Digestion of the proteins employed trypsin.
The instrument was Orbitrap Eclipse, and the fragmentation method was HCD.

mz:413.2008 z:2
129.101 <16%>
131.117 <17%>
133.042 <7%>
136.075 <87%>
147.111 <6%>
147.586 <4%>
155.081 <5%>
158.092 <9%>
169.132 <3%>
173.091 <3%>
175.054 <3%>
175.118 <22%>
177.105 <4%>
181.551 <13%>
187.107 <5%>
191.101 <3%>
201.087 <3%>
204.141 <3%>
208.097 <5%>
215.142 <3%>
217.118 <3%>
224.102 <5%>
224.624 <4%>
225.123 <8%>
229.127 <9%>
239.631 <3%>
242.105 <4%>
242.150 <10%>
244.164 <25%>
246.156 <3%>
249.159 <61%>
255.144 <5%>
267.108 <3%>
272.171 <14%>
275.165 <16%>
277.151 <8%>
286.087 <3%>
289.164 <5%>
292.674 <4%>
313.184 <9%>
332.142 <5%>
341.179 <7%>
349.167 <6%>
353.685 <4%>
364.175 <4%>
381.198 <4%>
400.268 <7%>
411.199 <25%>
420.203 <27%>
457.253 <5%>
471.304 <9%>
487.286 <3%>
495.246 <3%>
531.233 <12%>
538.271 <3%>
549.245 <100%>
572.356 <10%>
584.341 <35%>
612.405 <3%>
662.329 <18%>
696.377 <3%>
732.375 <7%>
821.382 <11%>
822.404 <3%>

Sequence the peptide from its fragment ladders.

Precursor m/z 413.2008, charge 2+, neutral mass 824.387 Da.

The y ladder begins at 19.018 (water plus a proton) and is read from the C-terminus:
y1 175.118: +156.100 = R
y2 246.156: +71.038 = A
y3 349.167: +103.011 = C
y4 420.203: +71.036 = A
y5 549.245: +129.042 = E
y6 662.329: +113.084 = L/I
The whole peptide (MH+) lies 163.07 above the last y ion, matching Y

The matched peptide is YIEACAR, calculated mass 824.385 Da. The steps do not tell L from I, so the letters chosen there are not shown by the ladders.

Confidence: confident, 99%
Matched peaks: 136.075 (imm Y); 158.092 (y1-17); 173.091 (int. EA-28); 175.054 (int. AC); 175.118 (y1); 201.087 (int. EA); 229.127 (y2-17); 246.156 (y2); 249.159 (a2); 277.151 (b2); 332.142 (y3-17); 349.167 (y3); 420.203 (y4); 531.233 (y5-18); 549.245 (y5); 662.329 (y6)